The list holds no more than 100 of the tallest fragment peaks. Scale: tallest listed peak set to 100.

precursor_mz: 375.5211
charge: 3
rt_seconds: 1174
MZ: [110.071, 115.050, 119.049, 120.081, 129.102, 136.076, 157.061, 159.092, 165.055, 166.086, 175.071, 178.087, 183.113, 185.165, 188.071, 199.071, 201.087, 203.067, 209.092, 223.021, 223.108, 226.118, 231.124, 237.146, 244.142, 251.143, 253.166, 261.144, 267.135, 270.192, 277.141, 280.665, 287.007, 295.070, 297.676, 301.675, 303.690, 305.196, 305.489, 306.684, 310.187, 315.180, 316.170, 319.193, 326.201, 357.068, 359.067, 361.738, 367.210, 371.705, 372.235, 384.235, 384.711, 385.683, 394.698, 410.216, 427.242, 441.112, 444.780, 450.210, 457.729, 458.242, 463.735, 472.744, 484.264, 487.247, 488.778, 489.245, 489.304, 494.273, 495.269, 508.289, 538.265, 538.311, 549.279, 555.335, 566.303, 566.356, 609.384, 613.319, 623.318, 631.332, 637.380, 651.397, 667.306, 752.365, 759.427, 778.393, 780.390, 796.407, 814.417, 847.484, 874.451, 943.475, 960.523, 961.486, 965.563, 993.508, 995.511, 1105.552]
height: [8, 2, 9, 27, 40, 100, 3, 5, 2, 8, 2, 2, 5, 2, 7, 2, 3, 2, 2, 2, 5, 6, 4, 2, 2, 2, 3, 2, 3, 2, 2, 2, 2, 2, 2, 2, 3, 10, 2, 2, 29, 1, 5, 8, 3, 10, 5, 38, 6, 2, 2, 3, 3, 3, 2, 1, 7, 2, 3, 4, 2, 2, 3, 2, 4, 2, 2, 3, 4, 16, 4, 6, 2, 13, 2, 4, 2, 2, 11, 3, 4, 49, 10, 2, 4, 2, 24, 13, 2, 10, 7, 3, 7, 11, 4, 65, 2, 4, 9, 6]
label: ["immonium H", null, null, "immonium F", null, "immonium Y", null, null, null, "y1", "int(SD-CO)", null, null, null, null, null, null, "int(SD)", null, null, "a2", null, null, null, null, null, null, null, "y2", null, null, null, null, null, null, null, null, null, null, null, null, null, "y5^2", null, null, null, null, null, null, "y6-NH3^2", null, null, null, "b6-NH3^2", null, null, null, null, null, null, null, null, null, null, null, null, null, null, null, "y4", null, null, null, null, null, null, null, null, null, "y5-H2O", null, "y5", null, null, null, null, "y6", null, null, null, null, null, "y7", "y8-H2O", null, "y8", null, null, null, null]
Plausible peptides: {"YSDKHRATF": 0.99}
Modified residues: none
Monoisotopic mass: 1123.5411 Da
Intensity explained: 45%
Backbone bonds with an ion: 7 of 8
From protein: Chaperone Ric-8B (RIC8B, Q9NVN3)
Species: Homo sapiens
Residues the ladder does not order: R6-A7

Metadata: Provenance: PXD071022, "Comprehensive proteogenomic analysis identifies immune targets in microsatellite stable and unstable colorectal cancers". Species sampled: Homo sapiens. Conditions of this sample: material: primary tumor tissue (colon); clinical group: colorectal adenocarcinoma; extract: HLA class I peptides (W6/32 immunoprecipitation). The peptides were measured without protease digestion. These spectra were measured on Orbitrap Ascend.